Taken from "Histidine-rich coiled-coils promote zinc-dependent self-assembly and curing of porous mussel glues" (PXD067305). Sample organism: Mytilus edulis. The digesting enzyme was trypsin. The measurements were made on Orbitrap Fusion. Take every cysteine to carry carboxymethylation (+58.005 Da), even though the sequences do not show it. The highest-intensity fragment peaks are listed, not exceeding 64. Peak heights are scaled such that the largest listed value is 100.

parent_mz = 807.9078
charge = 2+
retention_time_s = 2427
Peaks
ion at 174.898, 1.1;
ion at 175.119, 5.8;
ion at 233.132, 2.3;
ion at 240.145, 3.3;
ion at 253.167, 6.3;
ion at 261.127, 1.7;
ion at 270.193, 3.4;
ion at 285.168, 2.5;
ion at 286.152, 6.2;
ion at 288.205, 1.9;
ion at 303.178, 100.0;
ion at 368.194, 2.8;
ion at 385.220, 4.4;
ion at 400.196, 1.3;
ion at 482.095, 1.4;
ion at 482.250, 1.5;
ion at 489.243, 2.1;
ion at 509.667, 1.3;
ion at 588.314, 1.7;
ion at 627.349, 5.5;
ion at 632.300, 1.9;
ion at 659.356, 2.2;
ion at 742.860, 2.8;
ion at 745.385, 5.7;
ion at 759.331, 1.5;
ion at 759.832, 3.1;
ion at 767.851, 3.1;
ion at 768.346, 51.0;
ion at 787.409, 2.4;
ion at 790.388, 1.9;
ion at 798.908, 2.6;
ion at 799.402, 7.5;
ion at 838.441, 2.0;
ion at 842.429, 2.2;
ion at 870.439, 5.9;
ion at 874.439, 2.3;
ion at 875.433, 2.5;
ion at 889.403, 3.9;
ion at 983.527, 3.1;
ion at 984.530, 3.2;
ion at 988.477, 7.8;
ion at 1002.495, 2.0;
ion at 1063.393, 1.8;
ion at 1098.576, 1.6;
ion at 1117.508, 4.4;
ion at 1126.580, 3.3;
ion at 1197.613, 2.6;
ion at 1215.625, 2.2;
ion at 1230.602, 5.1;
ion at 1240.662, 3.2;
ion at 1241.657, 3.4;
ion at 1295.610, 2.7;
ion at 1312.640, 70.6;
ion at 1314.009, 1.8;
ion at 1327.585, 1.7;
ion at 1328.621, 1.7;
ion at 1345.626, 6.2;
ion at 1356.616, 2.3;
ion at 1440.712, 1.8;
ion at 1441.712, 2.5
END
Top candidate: IRDLENELE[+14.0157]ADQR
Probability: 90%
Elemental formula: C66H111N21O26
Calculated mass: 1613.8009 Da
Mass error: +0.1 ppm
Explained intensity: 72%
Cleavages seen: 11 of 12
Source protein: Paramyosin (MEDL_24660, A0A8S3RM96)
Organism: Mytilus edulis
Stretches of unproven order: I1-R2
Fragment ions: 175.119 y1; 253.167 b2-NH3; 270.193 b2; 285.168 y2-H2O; 286.152 y2-NH3; 303.178 y2; 368.194 b3-NH3; 385.220 b3; 400.196 y3-H2O; 489.243 y4; 627.349 b5; 632.300 y5; 742.860 y12-NH3++; 745.385 y6; 798.908 prec-H2O++; 799.402 prec-NH3++; 870.439 b7; 874.439 y7; 983.527 b8; 984.530 b8 13C; 988.477 y8; 1098.576 a9; 1117.508 y9; 1126.580 b9; 1197.613 b10; 1230.602 y10; 1295.610 b11-NH3; 1312.640 b11; 1345.626 y11; 1440.712 b12; 1441.712 b12 13C